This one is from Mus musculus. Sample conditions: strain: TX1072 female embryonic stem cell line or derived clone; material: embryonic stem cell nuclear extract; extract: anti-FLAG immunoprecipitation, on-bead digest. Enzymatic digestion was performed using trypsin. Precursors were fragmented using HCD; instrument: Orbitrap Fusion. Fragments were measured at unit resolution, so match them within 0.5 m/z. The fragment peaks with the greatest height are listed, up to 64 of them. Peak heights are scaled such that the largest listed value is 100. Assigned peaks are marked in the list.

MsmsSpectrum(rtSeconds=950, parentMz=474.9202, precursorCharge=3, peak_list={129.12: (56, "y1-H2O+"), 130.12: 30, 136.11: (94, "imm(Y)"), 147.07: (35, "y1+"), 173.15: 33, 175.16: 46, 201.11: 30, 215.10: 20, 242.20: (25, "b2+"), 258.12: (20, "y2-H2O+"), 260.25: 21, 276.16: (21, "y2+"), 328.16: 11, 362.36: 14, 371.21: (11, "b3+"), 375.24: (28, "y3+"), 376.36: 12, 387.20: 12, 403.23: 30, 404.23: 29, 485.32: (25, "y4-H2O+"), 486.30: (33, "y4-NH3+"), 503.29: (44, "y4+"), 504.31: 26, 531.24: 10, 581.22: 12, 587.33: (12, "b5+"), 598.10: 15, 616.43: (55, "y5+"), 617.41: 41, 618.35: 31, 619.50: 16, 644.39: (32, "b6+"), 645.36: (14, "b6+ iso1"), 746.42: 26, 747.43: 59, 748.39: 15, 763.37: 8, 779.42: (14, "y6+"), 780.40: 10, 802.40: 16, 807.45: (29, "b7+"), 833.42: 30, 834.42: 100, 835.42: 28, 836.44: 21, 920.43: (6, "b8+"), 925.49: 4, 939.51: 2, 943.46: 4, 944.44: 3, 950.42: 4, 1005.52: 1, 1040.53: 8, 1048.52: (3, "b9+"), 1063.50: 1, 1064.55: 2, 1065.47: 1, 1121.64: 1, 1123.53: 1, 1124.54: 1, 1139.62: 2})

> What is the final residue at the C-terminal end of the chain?
Lysine [K].

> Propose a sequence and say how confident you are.
KIESEGYLQVEK - 99%

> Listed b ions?
b2, b3, b5, b6, b7, b8 and b9.

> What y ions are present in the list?
y1, y2, y3, y4, y5 and y6.

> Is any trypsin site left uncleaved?
Yes, 1; the enzyme did not cut after K1.